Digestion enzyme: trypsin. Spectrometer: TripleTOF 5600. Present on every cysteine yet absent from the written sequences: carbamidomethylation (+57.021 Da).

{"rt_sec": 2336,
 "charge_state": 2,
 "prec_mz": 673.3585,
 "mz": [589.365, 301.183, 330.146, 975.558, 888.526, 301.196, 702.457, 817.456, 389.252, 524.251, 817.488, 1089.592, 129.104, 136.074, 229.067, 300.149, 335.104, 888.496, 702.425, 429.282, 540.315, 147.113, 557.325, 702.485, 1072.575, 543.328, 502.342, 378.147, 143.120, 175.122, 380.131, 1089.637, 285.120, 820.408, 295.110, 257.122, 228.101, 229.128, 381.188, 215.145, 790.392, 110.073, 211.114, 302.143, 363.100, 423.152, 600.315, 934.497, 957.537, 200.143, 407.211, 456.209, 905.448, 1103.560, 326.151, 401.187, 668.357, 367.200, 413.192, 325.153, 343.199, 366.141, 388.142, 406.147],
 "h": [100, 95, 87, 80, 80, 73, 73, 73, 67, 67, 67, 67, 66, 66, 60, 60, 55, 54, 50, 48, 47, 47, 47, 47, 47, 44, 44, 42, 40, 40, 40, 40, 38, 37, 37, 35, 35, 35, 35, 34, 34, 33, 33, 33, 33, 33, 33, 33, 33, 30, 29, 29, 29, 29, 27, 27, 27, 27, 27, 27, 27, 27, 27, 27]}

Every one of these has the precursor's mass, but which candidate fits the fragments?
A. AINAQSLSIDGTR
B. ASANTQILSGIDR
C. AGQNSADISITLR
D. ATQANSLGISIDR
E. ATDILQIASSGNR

AGQNSADISITLR (C).

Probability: 99%
Peak identities: 175.122 [y1]; 229.128 [a3]; 257.122 [b3]; 330.146 [internal-QNS]; 389.252 [y3]; 502.342 [y4]; 589.365 [y5]; 600.315 [y11-H2O++]; 702.457 [y6]; 817.488 [y7]; 888.526 [y8]; 957.537 [y9-H2O]; 975.558 [y9]; 1072.575 [y10-NH3]; 1089.592 [y10]